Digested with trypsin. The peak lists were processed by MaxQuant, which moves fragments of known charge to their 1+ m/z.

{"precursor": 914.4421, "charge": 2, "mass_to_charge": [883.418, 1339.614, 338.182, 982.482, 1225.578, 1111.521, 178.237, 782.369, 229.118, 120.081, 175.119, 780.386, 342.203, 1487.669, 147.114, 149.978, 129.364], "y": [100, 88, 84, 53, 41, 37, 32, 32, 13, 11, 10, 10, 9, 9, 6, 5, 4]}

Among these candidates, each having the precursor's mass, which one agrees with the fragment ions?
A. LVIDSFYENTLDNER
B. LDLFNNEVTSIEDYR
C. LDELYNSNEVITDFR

B (LDLFNNEVTSIEDYR).

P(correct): 0.99
Annotation: y1 at 175.119; y2 at 338.182; y6 at 782.369; y7 at 883.418; y8 at 982.482; y9 at 1111.521; y10 at 1225.578; y11 at 1339.614; b2 at 229.118; b3 at 342.203; imm(F) at 120.081